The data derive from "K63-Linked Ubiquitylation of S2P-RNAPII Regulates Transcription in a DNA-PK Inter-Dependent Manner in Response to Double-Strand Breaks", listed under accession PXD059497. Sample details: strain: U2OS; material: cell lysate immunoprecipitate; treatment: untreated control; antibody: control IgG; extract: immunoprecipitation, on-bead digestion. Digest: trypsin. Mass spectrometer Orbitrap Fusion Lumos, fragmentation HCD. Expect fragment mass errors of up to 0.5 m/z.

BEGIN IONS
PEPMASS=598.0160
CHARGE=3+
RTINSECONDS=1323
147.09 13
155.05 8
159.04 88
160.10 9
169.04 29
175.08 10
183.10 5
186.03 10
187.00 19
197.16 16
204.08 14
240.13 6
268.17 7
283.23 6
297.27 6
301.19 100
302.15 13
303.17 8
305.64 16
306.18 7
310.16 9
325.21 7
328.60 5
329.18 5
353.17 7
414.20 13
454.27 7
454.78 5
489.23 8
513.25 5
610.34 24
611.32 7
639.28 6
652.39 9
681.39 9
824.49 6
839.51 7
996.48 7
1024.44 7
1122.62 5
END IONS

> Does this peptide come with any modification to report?
No, there is none to report.

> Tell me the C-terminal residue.
The residue is lysine (K).

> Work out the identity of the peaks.
ion	m/z
y1	147.09
y2	204.08
y3	301.19
y4	414.20
y5	513.25
y6	610.34
y6²⁺	305.64
y7	681.39
y9	839.51
y11	1024.44
b2	187.00
y2-H2O	186.03
y3-H2O	283.23
b2-H2O	169.04
a2	159.04
y6+i	611.32

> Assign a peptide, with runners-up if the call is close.
SVPVKGSLGQGTAPVLPGK (99%)

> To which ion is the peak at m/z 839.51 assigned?
Peak m/z 839.51 -> y9: the last 9 residues (GTAPVLPGK), charge 1+.

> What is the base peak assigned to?
Assignment for m/z 301.19: y3, i.e. the last 3 residues (PGK), charge 1+.

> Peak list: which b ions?
b2.